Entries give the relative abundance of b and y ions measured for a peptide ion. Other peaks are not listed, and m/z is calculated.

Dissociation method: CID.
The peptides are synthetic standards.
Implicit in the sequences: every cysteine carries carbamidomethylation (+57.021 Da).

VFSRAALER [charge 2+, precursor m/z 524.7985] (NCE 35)
pic 175.119 / 37 [y1+]
pic 244.645 / 2 [y4++]
pic 247.144 / 8 [b2+]
pic 304.162 / 5 [y2+]
pic 334.176 / 2 [b3+]
pic 358.214 / 3 [y6++]
pic 401.730 / 9 [y7++]
pic 417.246 / 7 [y3+]
pic 437.743 / 1 [b8++]
pic 475.264 / 7 [y8++]
pic 488.283 / 14 [y4+]
pic 490.277 / 14 [b4+]
pic 559.320 / 36 [y5+]
pic 561.314 / 4 [b5+]
pic 632.352 / 13 [b6+]
pic 745.436 / 27 [b7+]
pic 802.453 / 2 [y7+]
pic 874.478 / 100 [b8+]

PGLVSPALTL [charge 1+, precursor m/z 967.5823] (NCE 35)
pic 367.234 / 7 [b4+]
pic 454.266 / 17 [b5+]
pic 514.324 / 48 [y5+]
pic 551.319 / 6 [b6+]
pic 601.356 / 35 [y6+]
pic 622.356 / 14 [b7+]
pic 700.424 / 5 [y7+]
pic 735.440 / 73 [b8+]
pic 813.508 / 3 [y8+]
pic 836.488 / 100 [b9+]
pic 870.529 / 2 [y9+]

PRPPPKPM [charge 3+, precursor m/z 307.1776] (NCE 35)
pic 127.584 / 2 [b2++]
pic 150.058 / 3 [y1+]
pic 176.111 / 3 [b3++]
pic 188.107 / 3 [y3++]
pic 224.637 / 9 [b4++]
pic 236.633 / 3 [y4++]
pic 247.111 / 16 [y2+]
pic 254.161 / 51 [b2+]
pic 273.163 / 3 [b5++]
pic 285.159 / 52 [y5++]
pic 333.686 / 100 [y6++]
pic 337.211 / 8 [b6++]
pic 351.214 / 28 [b3+]
pic 375.206 / 7 [y3+]
pic 385.737 / 8 [b7++]
pic 411.736 / 15 [y7++]
pic 472.259 / 47 [y4+]
pic 569.312 / 3 [y5+]

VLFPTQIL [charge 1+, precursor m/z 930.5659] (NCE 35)
pic 373.245 / 2 [y3+]
pic 474.292 / 4 [y4+]
pic 558.329 / 1 [b5+]
pic 571.345 / 82 [y5+]
pic 686.387 / 35 [b6+]
pic 718.413 / 56 [y6+]
pic 799.471 / 100 [b7+]
pic 831.497 / 1 [y7+]

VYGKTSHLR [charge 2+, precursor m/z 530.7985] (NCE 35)
pic 175.119 / 5 [y1+]
pic 263.139 / 10 [b2+]
pic 275.155 / 1 [b5++]
pic 288.203 / 7 [y2+]
pic 320.160 / 7 [b3+]
pic 371.222 / 12 [y6++]
pic 399.733 / 100 [y7++]
pic 425.262 / 13 [y3+]
pic 448.255 / 9 [b4+]
pic 481.264 / 94 [y8++]
pic 512.294 / 85 [y4+]
pic 549.303 / 13 [b5+]
pic 613.342 / 91 [y5+]
pic 636.335 / 3 [b6+]
pic 741.437 / 6 [y6+]
pic 773.394 / 5 [b7+]
pic 798.458 / 100 [y7+]
pic 886.478 / 14 [b8+]
pic 961.521 / 3 [y8+]

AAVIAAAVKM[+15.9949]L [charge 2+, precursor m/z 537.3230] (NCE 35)
pic 242.150 / 6 [b3+]
pic 279.137 / 23 [y2+]
pic 355.234 / 6 [b4+]
pic 398.258 / 10 [b9++]
pic 407.232 / 25 [y3+]
pic 416.752 / 3 [y8++]
pic 426.271 / 13 [b5+]
pic 466.286 / 4 [y9++]
pic 471.776 / 100 [b10++]
pic 497.308 / 15 [b6+]
pic 501.804 / 1 [y10++]
pic 506.301 / 18 [y4+]
pic 568.345 / 18 [b7+]
pic 577.338 / 14 [y5+]
pic 648.375 / 19 [y6+]
pic 667.414 / 44 [b8+]
pic 719.412 / 18 [y7+]
pic 795.509 / 23 [b9+]
pic 832.496 / 8 [y8+]
pic 931.565 / 1 [y9+]
pic 942.544 / 33 [b10+]

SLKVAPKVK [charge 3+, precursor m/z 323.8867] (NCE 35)
pic 147.113 / 10 [y1+]
pic 201.123 / 32 [b2+]
pic 236.168 / 91 [y4++]
pic 246.181 / 35 [y2+]
pic 250.166 / 9 [b5++]
pic 271.687 / 21 [y5++]
pic 298.692 / 2 [b6++]
pic 329.218 / 3 [b3+]
pic 362.739 / 4 [b7++]
pic 374.276 / 12 [y3+]
pic 385.268 / 100 [y7++]
pic 412.274 / 14 [b8++]
pic 428.287 / 23 [b4+]
pic 441.810 / 17 [y8++]
pic 471.329 / 62 [y4+]
pic 499.324 / 22 [b5+]
pic 542.366 / 16 [y5+]
pic 596.377 / 2 [b6+]
pic 641.434 / 12 [y6+]

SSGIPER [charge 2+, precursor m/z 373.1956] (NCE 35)
pic 175.119 / 12 [y1+]
pic 232.093 / 5 [b3+]
pic 329.680 / 1 [y6++]
pic 345.177 / 61 [b4+]
pic 401.214 / 100 [y3+]
pic 514.298 / 3 [y4+]
pic 571.320 / 32 [y5+]

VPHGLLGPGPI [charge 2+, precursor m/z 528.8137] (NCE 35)
pic 229.155 / 45 [y2+]
pic 286.176 / 7 [y3+]
pic 309.192 / 2 [b6++]
pic 334.187 / 7 [b3+]
pic 337.703 / 4 [b7++]
pic 383.229 / 47 [y4+]
pic 414.740 / 14 [b9++]
pic 430.753 / 2 [y9++]
pic 440.250 / 100 [y5+]
pic 463.266 / 58 [b10++]
pic 479.279 / 10 [y10++]
pic 504.293 / 40 [b5+]
pic 553.334 / 34 [y6+]
pic 617.377 / 90 [b6+]
pic 674.398 / 50 [b7+]
pic 723.440 / 3 [y8+]
pic 771.451 / 10 [b8+]
pic 828.473 / 52 [b9+]
pic 925.525 / 1 [b10+]
pic 957.552 / 2 [y10+]

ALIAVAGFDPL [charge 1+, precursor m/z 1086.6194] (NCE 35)
pic 369.250 / 3 [b4+]
pic 468.318 / 11 [b5+]
pic 539.355 / 19 [b6+]
pic 596.377 / 13 [b7+]
pic 619.309 / 18 [y6+]
pic 718.377 / 5 [y7+]
pic 743.445 / 54 [b8+]
pic 789.414 / 4 [y8+]
pic 858.472 / 100 [b9+]
pic 902.498 / 2 [y9+]
pic 955.525 / 2 [b10+]

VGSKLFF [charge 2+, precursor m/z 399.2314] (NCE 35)
pic 157.097 / 25 [b2+]
pic 166.086 / 72 [y1+]
pic 244.129 / 2 [b3+]
pic 313.155 / 15 [y2+]
pic 316.692 / 7 [b6++]
pic 321.186 / 7 [y5++]
pic 372.224 / 4 [b4+]
pic 426.239 / 2 [y3+]
pic 485.308 / 11 [b5+]
pic 554.334 / 4 [y4+]
pic 632.377 / 100 [b6+]
pic 641.366 / 69 [y5+]
pic 698.387 / 75 [y6+]

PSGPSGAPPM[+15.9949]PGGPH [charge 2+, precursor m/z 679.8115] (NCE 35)
pic 242.114 / 1 [b3+]
pic 253.130 / 2 [y2+]
pic 310.151 / 1 [y3+]
pic 403.187 / 3 [y8++]
pic 426.198 / 2 [b5+]
pic 438.705 / 4 [y9++]
pic 464.225 / 16 [y5+]
pic 467.216 / 3 [y10++]
pic 483.220 / 1 [b6+]
pic 554.257 / 39 [b7+]
pic 559.258 / 5 [y12++]
pic 587.769 / 14 [y13++]
pic 611.261 / 4 [y6+]
pic 631.285 / 8 [y14++]
pic 651.310 / 2 [b8+]
pic 708.313 / 4 [y7+]
pic 805.366 / 100 [y8+]
pic 876.403 / 4 [y9+]
pic 895.398 / 12 [b10+]
pic 933.425 / 5 [y10+]
pic 1020.457 / 2 [y11+]
pic 1049.472 / 1 [b12+]
pic 1106.494 / 2 [b13+]
pic 1117.510 / 2 [y12+]
pic 1174.531 / 2 [y13+]
pic 1203.546 / 1 [b14+]

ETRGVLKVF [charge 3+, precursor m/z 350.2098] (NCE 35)
pic 166.086 / 5 [y1+]
pic 253.670 / 43 [y4++]
pic 328.690 / 5 [b6++]
pic 393.250 / 21 [y3+]
pic 506.334 / 100 [y4+]

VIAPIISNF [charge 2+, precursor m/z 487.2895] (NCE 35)
pic 166.086 / 14 [y1+]
pic 213.160 / 12 [b2+]
pic 280.129 / 7 [y2+]
pic 284.197 / 11 [b3+]
pic 367.161 / 74 [y3+]
pic 381.250 / 7 [b4+]
pic 480.245 / 31 [y4+]
pic 494.334 / 16 [b5+]
pic 607.418 / 100 [b6+]
pic 690.382 / 19 [y6+]
pic 694.450 / 5 [b7+]
pic 761.419 / 12 [y7+]
pic 808.493 / 25 [b8+]